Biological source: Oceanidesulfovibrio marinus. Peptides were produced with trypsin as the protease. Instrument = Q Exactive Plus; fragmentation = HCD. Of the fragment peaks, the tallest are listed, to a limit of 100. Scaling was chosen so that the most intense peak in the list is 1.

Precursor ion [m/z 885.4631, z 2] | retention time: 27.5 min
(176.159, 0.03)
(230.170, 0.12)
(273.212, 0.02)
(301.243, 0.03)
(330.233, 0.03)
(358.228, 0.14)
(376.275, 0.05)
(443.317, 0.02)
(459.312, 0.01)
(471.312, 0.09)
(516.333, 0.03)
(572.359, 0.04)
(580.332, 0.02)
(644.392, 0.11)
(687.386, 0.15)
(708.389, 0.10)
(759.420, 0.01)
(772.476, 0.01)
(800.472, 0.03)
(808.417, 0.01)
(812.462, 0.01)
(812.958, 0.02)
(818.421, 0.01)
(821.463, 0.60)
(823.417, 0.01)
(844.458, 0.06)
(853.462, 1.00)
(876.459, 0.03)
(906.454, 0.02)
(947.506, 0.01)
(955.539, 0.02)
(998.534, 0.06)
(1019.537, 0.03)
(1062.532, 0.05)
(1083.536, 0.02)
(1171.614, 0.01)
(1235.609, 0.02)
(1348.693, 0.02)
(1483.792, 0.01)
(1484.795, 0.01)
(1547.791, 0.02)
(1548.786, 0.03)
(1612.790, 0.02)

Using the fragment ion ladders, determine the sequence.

In neutral form, the 2+ precursor at m/z 885.4631 has a mass of 1768.912 Da.

y ions, from the C-terminus, starting at water plus a proton (19.018):
y1 376.275: +357.257 = K(+229.16)
y3 580.332: +204.057 = possibly G + M(+15.99)
y? 708.389: +128.057 = possibly Q, or A + G
y? 823.417: +115.028 = D
y? 1083.536: +260.119 = possibly L/I + M(+15.99), or P + Y
What is left from the last y ion to MH+: 686.38 = an unread stretch

The b ladder begins at 1.007 (a proton) and is read from the N-terminus:
b1 358.228: +357.221 = Q with the terminal +229.16
b2 471.312: +113.084 = L/I
b3 572.359: +101.047 = T
b4 687.386: +115.027 = D
b5 800.472: +113.086 = L/I
b6 947.506: +147.034 = M(+15.99)
b7 1062.532: +115.026 = D

From these steps alone: [TMT6plex]-QLTDLM[Oxidation]D<128.057><204.057>K[TMT6plex]. Any L could be I.

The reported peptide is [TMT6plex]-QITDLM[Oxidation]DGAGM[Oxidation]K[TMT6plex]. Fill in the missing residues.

128.057 Da is GA, whose residues add up to 128.059.
204.057 Da is GM[Oxidation], whose residues add up to 204.057.
Calculated mass 1768.911 Da; observed 1768.912 Da.

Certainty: 99%
Identified fragments:
230.170 intact tag
330.233 a1
358.228 b1
376.275 y1
443.317 a2
459.312 y2-64
471.312 b2
516.333 y3-64
572.359 b3
580.332 y3
644.392 y5-64
687.386 b4
708.389 y5
759.420 y6-64
772.476 a5
800.472 b5
823.417 y6
853.462 parent-64(2+)
876.459 parent-18(2+)
906.454 y7-64
947.506 b6
998.534 b7-64
1019.537 y8-64
1062.532 b7
1083.536 y8
1235.609 y10-64
1348.693 y11-64